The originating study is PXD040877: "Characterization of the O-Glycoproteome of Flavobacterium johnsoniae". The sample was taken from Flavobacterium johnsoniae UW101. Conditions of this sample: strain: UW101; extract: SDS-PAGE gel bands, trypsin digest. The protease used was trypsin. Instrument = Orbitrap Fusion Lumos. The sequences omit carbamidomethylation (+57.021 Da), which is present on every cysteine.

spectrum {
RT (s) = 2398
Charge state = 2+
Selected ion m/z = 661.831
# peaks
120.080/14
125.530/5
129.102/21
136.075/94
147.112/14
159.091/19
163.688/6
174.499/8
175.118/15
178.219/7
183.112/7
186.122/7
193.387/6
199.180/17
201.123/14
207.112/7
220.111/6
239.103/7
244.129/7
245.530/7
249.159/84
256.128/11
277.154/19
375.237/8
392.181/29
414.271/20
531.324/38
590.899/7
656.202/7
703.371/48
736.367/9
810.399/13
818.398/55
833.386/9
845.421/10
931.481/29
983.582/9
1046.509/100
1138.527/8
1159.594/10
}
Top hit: YLDLDGDGVISR, 99%
Molecular formula: C57H91N15O21
Intensity explained: 68%
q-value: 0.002
Species: Flavobacterium johnsoniae
Peptide ends: one end was not made by the enzyme
Stretches of unproven order: G6-D7, G8-V9, I10-S11
Assigned peaks: [(136.08, "Y immonium"), (175.12, "y1"), (183.11, "internal IS-H2O"), (201.12, "internal IS"), (249.16, "a2"), (277.15, "b2"), (375.24, "y3"), (392.18, "b3"), (531.32, "y5"), (703.37, "y7"), (818.40, "y8"), (931.48, "y9"), (1046.51, "y10"), (1159.59, "y11")]